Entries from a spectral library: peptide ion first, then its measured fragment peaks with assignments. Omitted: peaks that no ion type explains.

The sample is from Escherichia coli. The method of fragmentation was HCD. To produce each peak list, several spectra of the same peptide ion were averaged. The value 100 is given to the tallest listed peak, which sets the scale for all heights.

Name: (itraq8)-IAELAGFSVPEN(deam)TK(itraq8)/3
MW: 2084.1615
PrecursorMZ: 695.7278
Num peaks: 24
102.0558 16 imm. E
242.1506 6 internal-LAG
305.2108 47 intact tag
342.1301 15 internal-PEN(deam)
390.3006 8 a1
418.2957 63 b1
438.2437 10 y5-H2O^2+
447.2488 63 y5^2+
451.3174 96 y1
489.3339 35 b2
552.3660 70 y2
590.3768 8 a3
667.3940 70 y3
703.4622 10 a4
731.4612 66 b4
796.4348 26 y4
802.4982 62 b5
859.5202 74 b6
893.4896 100 y5
978.5886 8 a7
1006.5891 17 b7
1075.6107 60 b8-H2O
1093.6191 16 b8
1174.6792 9 b9-H2O
Estimated probability: 99%